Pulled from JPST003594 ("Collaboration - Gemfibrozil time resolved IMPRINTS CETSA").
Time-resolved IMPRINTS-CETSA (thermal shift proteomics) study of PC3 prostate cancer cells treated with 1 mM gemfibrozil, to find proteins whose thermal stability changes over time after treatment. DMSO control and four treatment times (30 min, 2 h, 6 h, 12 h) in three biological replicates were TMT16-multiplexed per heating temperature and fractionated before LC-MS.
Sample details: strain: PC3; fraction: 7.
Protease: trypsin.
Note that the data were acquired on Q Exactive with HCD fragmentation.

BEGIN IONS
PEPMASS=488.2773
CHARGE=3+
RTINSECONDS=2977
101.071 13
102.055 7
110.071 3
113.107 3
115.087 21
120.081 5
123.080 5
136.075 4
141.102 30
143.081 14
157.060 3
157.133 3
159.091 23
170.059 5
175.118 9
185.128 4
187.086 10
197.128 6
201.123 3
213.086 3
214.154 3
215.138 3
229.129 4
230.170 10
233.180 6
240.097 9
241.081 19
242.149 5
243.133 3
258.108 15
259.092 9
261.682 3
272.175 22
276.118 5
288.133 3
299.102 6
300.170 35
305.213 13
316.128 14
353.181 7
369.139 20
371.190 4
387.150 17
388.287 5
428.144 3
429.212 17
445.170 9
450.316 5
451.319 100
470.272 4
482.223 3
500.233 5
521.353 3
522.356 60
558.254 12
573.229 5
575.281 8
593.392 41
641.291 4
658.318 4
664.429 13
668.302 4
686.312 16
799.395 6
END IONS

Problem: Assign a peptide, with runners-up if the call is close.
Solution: LWEEQLAAAK(+304.21) 99%

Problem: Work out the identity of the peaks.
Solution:
| m/z | ion |
|---|---|
| 101.071 | imm. Q |
| 102.055 | imm. E |
| 115.087 | int AA-28 |
| 143.081 | int AA |
| 157.133 | int LA-28 |
| 159.091 | imm. W |
| 185.128 | int LA |
| 214.154 | int QL-28 |
| 240.097 | int EQ-18 |
| 241.081 | int EE-18 |
| 242.149 | int QL |
| 258.108 | int EQ |
| 259.092 | int EE |
| 261.682 | y2(2+) |
| 272.175 | a2 |
| 288.133 | int WE-28 |
| 300.170 | b2 |
| 305.213 | tag ion |
| 316.128 | int WE |
| 353.181 | int EQL-18 |
| 369.139 | int EEQ-18 |
| 371.190 | int EQL |
| 387.150 | int EEQ |
| 429.212 | b3 |
| 445.170 | int WEE |
| 451.319 | y1 |
| 500.233 | int EEQL |
| 522.356 | y2 |
| 558.254 | b4 |
| 573.229 | int WEEQ |
| 593.392 | y3 |
| 658.318 | a5 |
| 664.429 | y4 |
| 668.302 | b5-18 |
| 686.312 | b5 |
| 799.395 | b6 |

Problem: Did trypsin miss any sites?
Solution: Count: 0.

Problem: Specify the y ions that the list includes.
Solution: y1, y2, y3 and y4.